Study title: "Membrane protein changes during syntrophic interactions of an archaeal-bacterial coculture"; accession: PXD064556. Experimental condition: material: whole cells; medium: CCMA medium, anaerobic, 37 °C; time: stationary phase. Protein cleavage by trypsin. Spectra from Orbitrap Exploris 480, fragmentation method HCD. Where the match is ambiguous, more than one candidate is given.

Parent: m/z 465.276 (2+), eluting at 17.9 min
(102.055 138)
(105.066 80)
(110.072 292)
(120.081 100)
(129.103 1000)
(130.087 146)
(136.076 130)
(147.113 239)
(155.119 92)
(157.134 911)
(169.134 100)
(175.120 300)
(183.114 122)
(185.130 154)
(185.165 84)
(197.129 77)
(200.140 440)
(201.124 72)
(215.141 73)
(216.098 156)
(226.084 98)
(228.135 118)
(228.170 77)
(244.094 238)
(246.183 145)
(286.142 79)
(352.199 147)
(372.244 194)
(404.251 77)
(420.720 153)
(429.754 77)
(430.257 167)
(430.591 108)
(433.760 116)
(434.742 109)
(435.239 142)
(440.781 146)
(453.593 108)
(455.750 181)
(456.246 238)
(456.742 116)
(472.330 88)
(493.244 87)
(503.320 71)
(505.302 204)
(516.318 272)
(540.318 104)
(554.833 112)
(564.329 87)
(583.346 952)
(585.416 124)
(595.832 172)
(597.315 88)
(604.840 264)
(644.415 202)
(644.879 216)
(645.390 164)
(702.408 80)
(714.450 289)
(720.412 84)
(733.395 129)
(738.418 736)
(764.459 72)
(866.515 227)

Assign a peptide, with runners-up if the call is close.
ADVKDILR
Match probability: 0.98

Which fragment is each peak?
b7-NH3 = 738.418, y1 = 175.120, y4 = 516.318, y5 = 644.415, y6 2+ = 372.244, b3 = 286.142, y7 2+ = 429.754

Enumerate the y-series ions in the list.
y1, y4, y5, y6 and y7.

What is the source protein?
Transcription termination factor FttA (fttA, Q6LZD5, Methanococcus maripaludis), residues 155 to 162.